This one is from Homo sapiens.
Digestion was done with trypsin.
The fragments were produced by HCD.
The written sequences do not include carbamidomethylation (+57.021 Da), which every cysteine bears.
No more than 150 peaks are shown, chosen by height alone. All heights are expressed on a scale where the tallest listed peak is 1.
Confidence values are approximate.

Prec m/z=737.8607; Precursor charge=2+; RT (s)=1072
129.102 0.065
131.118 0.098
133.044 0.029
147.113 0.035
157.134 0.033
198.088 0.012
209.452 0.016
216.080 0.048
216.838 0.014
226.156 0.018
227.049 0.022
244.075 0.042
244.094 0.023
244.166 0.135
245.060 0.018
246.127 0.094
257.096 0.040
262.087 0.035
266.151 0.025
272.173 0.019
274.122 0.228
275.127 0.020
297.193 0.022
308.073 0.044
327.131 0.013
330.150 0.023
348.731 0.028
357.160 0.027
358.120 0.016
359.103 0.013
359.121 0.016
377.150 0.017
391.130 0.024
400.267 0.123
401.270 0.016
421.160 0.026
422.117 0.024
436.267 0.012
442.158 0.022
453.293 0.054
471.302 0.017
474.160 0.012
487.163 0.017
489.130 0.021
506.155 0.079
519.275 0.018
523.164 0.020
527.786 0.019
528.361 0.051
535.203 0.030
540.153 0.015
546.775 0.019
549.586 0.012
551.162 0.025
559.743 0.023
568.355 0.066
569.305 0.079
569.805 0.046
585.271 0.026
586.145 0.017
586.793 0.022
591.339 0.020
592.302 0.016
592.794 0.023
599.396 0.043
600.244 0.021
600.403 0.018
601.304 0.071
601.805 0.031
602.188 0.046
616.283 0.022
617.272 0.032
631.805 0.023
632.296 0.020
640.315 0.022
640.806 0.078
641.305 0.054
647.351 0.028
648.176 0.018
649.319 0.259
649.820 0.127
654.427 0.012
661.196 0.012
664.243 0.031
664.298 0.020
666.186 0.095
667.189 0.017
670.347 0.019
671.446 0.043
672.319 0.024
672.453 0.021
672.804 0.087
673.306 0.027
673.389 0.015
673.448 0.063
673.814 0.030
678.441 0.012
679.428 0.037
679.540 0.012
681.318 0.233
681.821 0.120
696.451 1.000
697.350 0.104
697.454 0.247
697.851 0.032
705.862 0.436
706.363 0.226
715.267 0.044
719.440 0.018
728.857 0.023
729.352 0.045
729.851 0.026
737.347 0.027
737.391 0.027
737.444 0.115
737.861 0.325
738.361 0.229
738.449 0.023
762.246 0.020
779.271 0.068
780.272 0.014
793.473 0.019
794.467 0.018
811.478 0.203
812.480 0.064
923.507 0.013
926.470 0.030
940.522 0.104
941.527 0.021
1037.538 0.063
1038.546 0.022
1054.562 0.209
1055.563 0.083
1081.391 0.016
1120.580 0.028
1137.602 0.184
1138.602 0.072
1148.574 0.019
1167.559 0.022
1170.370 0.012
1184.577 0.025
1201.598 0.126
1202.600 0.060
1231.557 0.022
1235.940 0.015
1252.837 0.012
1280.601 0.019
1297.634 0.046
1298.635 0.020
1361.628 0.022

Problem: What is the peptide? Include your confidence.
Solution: ICM[Oxidation]NEDPAKRPK
Certainty: confident, 99%
Other candidates: n/a

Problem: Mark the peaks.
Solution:
* 147.113 = y1 +K
* 244.166 = y2 +P
* 400.267 = y3 +R
* 528.361 = y4 +K
* 599.396 = y5 +A
* 696.451 = y6 +P
* 348.731 = y6++
* 811.478 = y7 +D
* 940.522 = y8 +E
* 1054.562 = y9 +N
* 527.786 = y9++
* 1201.598 = y10 +M[Oxidation]
* 601.304 = y10++
* 1361.628 = y11 +C
* 681.318 = y11++
* 274.122 = b2 +IC
* 421.160 = b3 +M[Oxidation]
* 535.203 = b4 +N
* 664.243 = b5 +E
* 779.271 = b6 +D
* 1231.557 = b10
* 616.283 = b10++
* 129.102 = y1-H2O
* 226.156 = y2-H2O
* 679.428 = y6-NH3
* 793.473 = y7-H2O
* 1037.538 = y9-NH3
* 519.275 = y9-NH3++
* 1137.602 = y10-CH4SO
* 1184.577 = y10-NH3
* 569.305 = y10-CH4SO++
* 592.302 = y10-H2O++
* 592.794 = y10-NH3++
* 1297.634 = y11-CH4SO
* 649.319 = y11-CH4SO++
* 672.319 = y11-H2O++
* 672.804 = y11-NH3++
* 357.160 = b3-CH4SO
* 600.244 = b5-CH4SO
* 715.267 = b6-CH4SO
* 762.246 = b6-NH3
* 1167.559 = b10-CH4SO
* 246.127 = a2
* 705.862 = precursor-CH4SO++
* 728.857 = precursor-H2O++
* 729.352 = precursor-NH3++
* 737.861 = precursor++
* 244.094 = internal NE
* 262.087 = internal M[Oxidation]N
* 297.193 = internal PAK
* 308.073 = internal CM[Oxidation]
* 359.121 = internal NED
* 391.130 = internal M[Oxidation]NE
* 422.117 = internal CM[Oxidation]N
* 453.293 = internal PAKR
* 506.155 = internal M[Oxidation]NED
* 551.162 = internal CM[Oxidation]NE
* 133.044 = immonium C(cam)
* 275.127 = b2 iso1
* 401.270 = y3 iso1
* 569.805 = y10-CH4SO++ iso1
* 600.403 = y5 iso1
* 601.805 = y10++ iso1
* 649.820 = y11-CH4SO++ iso1
* 673.306 = y11-NH3++ iso1
* 681.821 = y11++ iso1
* 697.454 = y6 iso1
* 706.363 = precursor-CH4SO++ iso1
* 729.851 = precursor-NH3++ iso1
* 738.361 = precursor++ iso1
* 780.272 = b6 iso1
* 812.480 = y7 iso1
* 941.527 = y8 iso1
* 1038.546 = y9-NH3 iso1
* 1055.563 = y9 iso1
* 1138.602 = y10-CH4SO iso1
* 1202.600 = y10 iso1
* 1298.635 = y11-CH4SO iso1

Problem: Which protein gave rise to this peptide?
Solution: Scaffold protein ILK (ILK, Q13418), residues 427 to 438.

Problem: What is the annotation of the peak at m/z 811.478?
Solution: m/z 811.478 is y7: the last 7 residues (DPAKRPK), charge 1+.

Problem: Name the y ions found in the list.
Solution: y1, y2, y3, y4, y5, y6, y7, y8, y9, y10 and y11.